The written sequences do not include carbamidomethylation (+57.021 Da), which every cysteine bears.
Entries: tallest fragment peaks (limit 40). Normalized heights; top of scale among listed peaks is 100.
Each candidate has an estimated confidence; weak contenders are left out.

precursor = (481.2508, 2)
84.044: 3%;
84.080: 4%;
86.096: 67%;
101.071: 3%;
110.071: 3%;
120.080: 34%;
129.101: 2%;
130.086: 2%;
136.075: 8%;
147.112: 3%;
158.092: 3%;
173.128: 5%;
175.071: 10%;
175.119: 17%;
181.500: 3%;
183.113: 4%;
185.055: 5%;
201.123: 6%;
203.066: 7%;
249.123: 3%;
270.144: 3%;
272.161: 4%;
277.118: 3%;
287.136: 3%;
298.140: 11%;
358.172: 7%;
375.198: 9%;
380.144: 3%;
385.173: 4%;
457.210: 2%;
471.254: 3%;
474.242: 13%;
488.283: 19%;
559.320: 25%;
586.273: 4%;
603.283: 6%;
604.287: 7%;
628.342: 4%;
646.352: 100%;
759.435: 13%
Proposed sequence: DSISAIAER
Est. probability: 0.99
Modifications: none | Monoisotopic mass: 960.4876 Da | Mass error: -0.6 ppm | Intensity explained: 76% | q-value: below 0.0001 | From protein: KRR1 small subunit processome component (TGME49_262070, A0A125YI24) | Order not fixed by the main ion series: D1-S2, A7-E8
Fragment annotation: y6 646.352; immonium L/I 86.096; y5 559.320; y4 488.283; y1 175.119; y7 759.435; b3-H2O 298.140; a2 175.071; y3 375.198; b2 203.066; y3-NH3 358.172; internal SI 201.123; internal SI-CO 173.128; b2-H2O 185.055; internal SI-H2O 183.113; b4-H2O 385.173; y6-H2O 628.342; internal ISA 272.161; immonium E-H2O 84.044; y1-NH3 158.092; y4-NH3 471.254; y2-NH3 287.136

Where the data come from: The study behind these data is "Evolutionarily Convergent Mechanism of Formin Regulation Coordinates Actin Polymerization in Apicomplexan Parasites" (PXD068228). The origin of the sample is Toxoplasma gondii ME49. Experimental condition: strain: ME49; extract: in-gel tryptic digest. Digested with trypsin. Analysis was carried out on Orbitrap Eclipse.